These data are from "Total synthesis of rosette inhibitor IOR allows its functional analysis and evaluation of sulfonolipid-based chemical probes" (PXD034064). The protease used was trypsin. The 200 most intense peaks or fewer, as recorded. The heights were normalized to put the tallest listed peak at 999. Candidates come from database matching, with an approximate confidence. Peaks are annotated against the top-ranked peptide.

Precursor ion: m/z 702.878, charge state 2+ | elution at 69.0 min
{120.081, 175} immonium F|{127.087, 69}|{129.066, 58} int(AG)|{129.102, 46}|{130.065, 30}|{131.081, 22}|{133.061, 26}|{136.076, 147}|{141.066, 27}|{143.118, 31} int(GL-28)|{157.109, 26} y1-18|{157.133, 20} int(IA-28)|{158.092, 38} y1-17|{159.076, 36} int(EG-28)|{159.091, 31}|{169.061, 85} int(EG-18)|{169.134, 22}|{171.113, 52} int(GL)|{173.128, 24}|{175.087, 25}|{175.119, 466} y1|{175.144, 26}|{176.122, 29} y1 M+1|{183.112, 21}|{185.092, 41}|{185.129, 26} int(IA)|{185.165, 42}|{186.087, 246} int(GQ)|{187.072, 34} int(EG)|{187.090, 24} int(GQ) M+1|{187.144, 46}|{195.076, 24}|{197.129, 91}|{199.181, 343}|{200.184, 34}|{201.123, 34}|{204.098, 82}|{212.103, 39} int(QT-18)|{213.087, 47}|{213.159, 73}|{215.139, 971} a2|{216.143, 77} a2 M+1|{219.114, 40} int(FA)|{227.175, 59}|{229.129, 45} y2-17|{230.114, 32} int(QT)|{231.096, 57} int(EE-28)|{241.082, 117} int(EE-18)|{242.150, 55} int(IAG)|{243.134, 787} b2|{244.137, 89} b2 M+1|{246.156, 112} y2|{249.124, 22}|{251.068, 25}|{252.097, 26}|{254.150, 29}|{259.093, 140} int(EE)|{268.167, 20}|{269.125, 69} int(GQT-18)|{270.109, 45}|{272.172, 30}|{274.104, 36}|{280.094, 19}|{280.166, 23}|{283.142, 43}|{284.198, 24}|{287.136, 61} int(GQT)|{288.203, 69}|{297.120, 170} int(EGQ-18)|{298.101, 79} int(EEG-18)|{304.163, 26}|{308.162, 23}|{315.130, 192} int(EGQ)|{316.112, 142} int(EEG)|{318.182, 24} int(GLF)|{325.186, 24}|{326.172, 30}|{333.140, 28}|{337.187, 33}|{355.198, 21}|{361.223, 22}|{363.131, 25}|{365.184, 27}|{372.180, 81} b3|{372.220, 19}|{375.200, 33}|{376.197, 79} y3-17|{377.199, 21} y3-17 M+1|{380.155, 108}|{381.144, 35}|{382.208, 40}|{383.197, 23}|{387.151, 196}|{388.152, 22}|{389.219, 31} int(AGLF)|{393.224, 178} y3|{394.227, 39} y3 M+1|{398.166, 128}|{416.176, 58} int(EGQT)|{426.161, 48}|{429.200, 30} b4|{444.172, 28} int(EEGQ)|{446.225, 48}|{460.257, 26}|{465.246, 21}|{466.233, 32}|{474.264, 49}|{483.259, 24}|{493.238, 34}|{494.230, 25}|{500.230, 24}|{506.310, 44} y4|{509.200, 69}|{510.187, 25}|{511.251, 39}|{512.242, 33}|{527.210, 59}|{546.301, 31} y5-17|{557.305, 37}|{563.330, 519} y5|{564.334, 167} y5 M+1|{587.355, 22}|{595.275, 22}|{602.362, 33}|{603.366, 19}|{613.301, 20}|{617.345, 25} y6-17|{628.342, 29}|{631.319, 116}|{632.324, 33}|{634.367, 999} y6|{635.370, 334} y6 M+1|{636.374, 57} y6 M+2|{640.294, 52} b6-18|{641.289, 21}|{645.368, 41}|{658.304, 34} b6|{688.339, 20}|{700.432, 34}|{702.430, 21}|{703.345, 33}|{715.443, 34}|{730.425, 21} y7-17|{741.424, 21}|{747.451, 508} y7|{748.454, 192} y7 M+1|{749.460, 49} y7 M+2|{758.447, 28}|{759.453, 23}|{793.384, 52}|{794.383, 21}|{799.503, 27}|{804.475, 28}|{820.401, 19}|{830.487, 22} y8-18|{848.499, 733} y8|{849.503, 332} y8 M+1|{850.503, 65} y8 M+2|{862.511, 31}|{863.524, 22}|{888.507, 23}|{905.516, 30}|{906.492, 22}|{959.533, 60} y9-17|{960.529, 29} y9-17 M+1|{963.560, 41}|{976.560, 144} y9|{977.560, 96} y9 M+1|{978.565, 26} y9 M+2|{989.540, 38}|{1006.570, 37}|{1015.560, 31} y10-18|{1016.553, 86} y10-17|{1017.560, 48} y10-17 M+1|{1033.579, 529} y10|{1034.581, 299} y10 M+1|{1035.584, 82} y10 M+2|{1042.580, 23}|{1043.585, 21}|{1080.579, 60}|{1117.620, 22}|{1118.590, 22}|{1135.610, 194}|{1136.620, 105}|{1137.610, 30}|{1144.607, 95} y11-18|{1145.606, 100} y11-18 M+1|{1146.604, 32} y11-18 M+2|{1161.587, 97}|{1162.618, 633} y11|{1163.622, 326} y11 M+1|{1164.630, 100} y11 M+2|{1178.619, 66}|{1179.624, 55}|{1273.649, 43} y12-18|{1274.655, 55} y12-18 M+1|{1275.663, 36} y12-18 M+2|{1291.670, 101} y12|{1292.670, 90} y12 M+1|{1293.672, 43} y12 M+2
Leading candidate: IEEGQTIAGLFAR
Estimated probability: 0.99
Molecular formula: C62H101N17O20
Calculated monoisotopic mass: 1403.7409 Da
Bonds covered: 12 of 12
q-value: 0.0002
Protein: Uncharacterized protein (PTSG_05385, F2UA97)
Measured neutral mass: 1403.741 Da
Order taken from the database: none